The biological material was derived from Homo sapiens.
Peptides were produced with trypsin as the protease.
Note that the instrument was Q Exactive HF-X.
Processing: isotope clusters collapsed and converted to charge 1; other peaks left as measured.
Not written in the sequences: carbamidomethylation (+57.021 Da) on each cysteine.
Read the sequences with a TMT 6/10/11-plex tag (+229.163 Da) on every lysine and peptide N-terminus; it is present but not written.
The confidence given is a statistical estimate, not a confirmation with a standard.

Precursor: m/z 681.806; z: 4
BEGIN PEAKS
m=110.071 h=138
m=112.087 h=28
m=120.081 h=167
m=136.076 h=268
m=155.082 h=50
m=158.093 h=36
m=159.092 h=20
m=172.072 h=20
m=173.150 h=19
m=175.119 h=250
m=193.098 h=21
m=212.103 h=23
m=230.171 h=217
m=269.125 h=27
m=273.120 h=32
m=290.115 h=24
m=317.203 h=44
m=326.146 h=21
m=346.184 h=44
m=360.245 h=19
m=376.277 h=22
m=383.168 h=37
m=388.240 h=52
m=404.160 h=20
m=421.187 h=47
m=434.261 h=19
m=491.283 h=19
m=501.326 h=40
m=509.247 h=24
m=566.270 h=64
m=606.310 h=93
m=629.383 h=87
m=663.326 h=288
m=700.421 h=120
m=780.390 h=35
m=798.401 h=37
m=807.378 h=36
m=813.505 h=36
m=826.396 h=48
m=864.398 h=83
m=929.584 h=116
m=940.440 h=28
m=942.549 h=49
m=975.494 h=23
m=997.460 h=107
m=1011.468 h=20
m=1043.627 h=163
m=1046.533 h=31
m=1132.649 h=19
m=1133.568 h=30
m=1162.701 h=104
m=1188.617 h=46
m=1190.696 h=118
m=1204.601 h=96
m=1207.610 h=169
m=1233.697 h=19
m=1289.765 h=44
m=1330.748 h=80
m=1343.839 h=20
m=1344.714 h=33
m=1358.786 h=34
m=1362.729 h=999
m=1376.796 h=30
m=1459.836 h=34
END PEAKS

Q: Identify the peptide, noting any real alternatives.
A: GFGDGYNGYGGGPGGGNFGGSPGYGGGR (99%)

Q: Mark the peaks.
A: 663.326 (b(5)); 136.076 (imm Y); 175.119 (y(1)); 230.171 (cleaved tag); 120.081 (imm F); 997.460 (b(8)); 606.310 (b(4)); 864.398 (y(10)); 566.270 (y(6)); 826.396 (b(6)); 346.184 (y(4)); 798.401 (a(6)); 383.168 (int PGGGN); 158.093 (y(1)-17); 807.378 (y(9)); 940.440 (b(7)); 112.087 (imm R-17); 269.125 (int GGGP); 509.247 (y(5)); 212.103 (int GGP); 172.072 (int GGG); 1011.468 (y(11)); 491.283 (b(3)); 434.261 (b(2))

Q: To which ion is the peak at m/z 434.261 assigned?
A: At m/z 434.261: b(2), corresponding to the first 2 residues (GF), charge 1+.

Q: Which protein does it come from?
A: Heterogeneous nuclear ribonucleoproteins A2/B1 (HNRNPA2B1, P22626), residues 239 to 266.

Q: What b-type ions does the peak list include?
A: b2, b3, b4, b5, b6, b7 and b8.

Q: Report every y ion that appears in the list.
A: y1, y4, y5, y6, y9, y10 and y11.